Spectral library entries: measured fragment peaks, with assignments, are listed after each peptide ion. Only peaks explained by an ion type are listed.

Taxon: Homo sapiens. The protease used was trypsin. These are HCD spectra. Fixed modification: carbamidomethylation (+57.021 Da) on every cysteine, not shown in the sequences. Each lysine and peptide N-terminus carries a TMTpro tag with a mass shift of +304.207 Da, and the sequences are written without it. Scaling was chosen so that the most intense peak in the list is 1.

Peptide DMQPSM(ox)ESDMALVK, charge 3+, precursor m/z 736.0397
305.215=0.07 (tag ion)
420.242=0.10 (b1)
451.321=0.47 (y1)
461.169=0.09 (internal-PSM(ox)E)
550.389=0.40 (y2)
551.282=0.16 (b2)
651.345=0.09 (a3)
663.227=0.18 (internal-PSM(ox)ESD)
663.472=0.19 (y3)
679.340=1.00 (b3)
845.415=0.05 (b5-H2O)
863.425=0.11 (b5)
1010.461=0.04 (b6)
ID confidence: fairly confident, 90%
Close rivals: DMQPSMESDM(ox)ALVK (doubtful, 10%)

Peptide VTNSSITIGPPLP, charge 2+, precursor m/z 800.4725
116.071=0.22 (y1)
211.144=0.37 (y2-H2O)
252.134=0.70 (internal-GPP)
305.215=1.00 (tag ion)
308.197=0.45 (y3-H2O)
326.208=0.15 (y3)
365.218=0.40 (internal-IGPP)
404.284=0.49 (b1)
423.260=0.61 (y4)
505.334=0.16 (b2)
619.373=0.23 (b3)
706.407=0.24 (b4)
775.427=0.24 (b5-H2O)
793.437=0.55 (b5)
888.513=0.15 (b6-H2O)
906.526=0.29 (b6)
989.560=0.39 (b7-H2O)
1007.570=0.38 (b7)
1008.573=0.45 (b7 13C)
1103.644=0.21 (b8-NH3)
ID confidence: fairly confident, 90%

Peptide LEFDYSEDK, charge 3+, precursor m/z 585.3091
120.081=0.64 (immonium F)
136.075=1.00 (immonium Y)
251.103=0.10 (internal-YS)
305.215=0.26 (tag ion)
390.305=0.20 (a1)
418.298=0.53 (b1)
451.320=0.59 (y1)
547.343=0.41 (b2)
566.345=0.47 (y2)
695.393=0.21 (y3)
782.422=0.11 (y4)
809.436=0.77 (b4)
ID confidence: confident, 99%

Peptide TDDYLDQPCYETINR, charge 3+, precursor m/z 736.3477
112.087=0.02 (immonium R-NH3)
136.075=0.58 (immonium Y)
158.092=0.02 (y1-NH3)
175.119=0.13 (y1)
201.123=0.02 (internal-LD-CO)
229.118=0.07 (internal-LD)
230.096=0.11 (internal-PC-CO)
244.093=0.06 (internal-DQ)
258.091=0.17 (internal-PC)
272.135=0.06 (y2-NH3)
289.162=0.07 (y2)
293.113=0.02 (internal-YE)
296.106=0.04 (internal-CY-CO)
305.215=0.03 (tag ion)
324.100=0.02 (internal-CY)
394.161=0.02 (internal-YET)
402.246=0.06 (y3)
406.263=0.05 (b1)
421.154=0.05 (internal-PCY)
453.143=0.03 (internal-CYE)
503.293=0.20 (y4)
521.290=0.10 (b2)
526.745=0.09 (y8²⁺)
550.196=0.05 (internal-PCYE)
581.768=0.05 (y9-H2O²⁺)
614.324=0.04 (y5-H2O)
618.306=0.02 (b3-H2O)
632.335=0.18 (y5)
636.316=1.00 (b3)
651.243=0.03 (internal-PCYET)
771.385=0.15 (a4)
781.369=0.02 (b4-H2O)
795.398=0.31 (y6)
799.379=0.86 (b4)
884.469=0.04 (a5)
912.464=0.13 (b5)
938.406=0.03 (y7-NH3)
955.428=0.28 (y7)
1027.491=0.23 (b6)
1034.465=0.02 (y8-H2O)
1035.456=0.05 (y8-NH3)
1052.481=0.70 (y8)
1127.558=0.02 (a7)
1155.548=0.06 (b7)
1163.513=0.12 (y9-NH3)
1180.540=0.05 (y9)
1295.564=0.06 (y10)
ID confidence: confident, 99%